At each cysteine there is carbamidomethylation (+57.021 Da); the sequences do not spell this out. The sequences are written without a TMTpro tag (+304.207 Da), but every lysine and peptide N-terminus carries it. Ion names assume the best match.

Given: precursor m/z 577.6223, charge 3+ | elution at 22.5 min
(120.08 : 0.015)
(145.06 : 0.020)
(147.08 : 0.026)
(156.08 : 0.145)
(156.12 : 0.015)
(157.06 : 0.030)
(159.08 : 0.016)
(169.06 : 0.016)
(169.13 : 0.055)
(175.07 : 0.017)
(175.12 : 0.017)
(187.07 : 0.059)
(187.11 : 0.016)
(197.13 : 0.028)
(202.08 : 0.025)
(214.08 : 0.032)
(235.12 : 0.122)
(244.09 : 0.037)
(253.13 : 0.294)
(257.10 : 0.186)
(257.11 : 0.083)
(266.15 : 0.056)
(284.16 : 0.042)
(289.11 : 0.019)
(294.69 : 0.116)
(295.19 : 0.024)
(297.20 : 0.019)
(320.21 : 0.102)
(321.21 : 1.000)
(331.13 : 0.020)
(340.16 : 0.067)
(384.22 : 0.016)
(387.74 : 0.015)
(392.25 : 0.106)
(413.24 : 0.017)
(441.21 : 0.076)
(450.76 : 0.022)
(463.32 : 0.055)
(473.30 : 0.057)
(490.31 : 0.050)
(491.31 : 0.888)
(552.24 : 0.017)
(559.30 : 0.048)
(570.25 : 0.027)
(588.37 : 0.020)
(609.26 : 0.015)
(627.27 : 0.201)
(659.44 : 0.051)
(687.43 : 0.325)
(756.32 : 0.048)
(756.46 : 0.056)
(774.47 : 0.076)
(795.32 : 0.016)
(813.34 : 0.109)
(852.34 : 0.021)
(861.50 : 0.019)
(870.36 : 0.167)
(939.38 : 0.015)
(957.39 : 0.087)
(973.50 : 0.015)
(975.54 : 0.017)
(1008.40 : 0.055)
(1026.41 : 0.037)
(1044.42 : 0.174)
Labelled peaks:
156.08	y1
253.13	y2
340.16	y3
441.21	y4
570.25	y5
627.27	y6
756.32	y7
813.34	y8
870.36	y9
957.39	y10
1044.42	y11
392.25	b1
491.31	b2
588.37	b3
687.43	b4
774.47	b5
861.50	b6
975.54	b8
235.12	y2-H2O
552.24	y5-H2O
609.26	y6-H2O
795.32	y8-H2O
852.34	y9-H2O
939.38	y10-H2O
1026.41	y11-H2O
473.30	b2-H2O
756.46	b5-H2O
463.32	a2
659.44	a4
145.06	internal-SG
147.08	internal-SS-CO
157.06	internal-SS-H2O
159.08	internal-GE-CO
169.06	internal-GE-H2O
169.13	internal-VP-CO
175.07	internal-SS
187.07	internal-GE
187.11	internal-VS
197.13	internal-VP
202.08	internal-SGG
244.09	internal-GGE
266.15	internal-PVS-H2O
284.16	internal-PVS
289.11	internal-SSGG
331.13	internal-SGGE
Best hit: SVPVSSGGEGETSPH
Conf.: confident
Modified residues: only the fixed ones
Molecular formula: C66[13C]7H116N18[15N]2O28
Mass error: +0.4 ppm
Intensity explained: 67%
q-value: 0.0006
From protein: E3 ubiquitin-protein ligase HUWE1 (Huwe1, Q7TMY8)
Position in protein: 3411-3425
Organism: Mus musculus
Peptide ends: one end was not made by the enzyme

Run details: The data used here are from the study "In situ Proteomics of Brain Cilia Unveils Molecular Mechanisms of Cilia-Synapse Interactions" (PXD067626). The sample under study is from Mus musculus. Proteins were subjected to digestion with trypsin. Acquired with HCD fragmentation.